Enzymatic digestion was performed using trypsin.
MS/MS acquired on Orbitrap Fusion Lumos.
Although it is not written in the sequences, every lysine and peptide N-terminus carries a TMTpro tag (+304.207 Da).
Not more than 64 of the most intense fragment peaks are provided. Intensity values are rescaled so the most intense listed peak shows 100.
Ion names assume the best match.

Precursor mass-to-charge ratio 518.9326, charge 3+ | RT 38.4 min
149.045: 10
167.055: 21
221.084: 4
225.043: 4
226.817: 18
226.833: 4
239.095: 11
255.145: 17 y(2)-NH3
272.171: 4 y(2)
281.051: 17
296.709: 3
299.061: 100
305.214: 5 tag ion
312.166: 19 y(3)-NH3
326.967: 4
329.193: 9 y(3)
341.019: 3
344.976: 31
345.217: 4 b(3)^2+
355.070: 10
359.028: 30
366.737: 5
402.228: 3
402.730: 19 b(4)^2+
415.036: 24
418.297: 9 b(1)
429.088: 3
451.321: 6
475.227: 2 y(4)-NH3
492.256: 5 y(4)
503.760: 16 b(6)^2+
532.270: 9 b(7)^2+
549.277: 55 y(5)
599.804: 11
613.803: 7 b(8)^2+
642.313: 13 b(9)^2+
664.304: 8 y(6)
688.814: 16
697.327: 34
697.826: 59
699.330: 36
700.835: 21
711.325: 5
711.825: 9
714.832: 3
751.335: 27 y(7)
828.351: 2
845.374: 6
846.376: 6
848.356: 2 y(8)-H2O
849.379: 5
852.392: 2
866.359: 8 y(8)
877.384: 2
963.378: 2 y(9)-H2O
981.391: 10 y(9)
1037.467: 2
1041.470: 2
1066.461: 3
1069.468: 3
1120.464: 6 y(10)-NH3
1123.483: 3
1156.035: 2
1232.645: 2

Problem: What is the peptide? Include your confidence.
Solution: {"LRDDSDGYGPR": "very strong"}

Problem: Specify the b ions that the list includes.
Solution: b1, b3, b4, b6, b7, b8 and b9.

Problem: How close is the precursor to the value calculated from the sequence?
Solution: Error in ppm: +0.1 (calculated m/z 518.9326).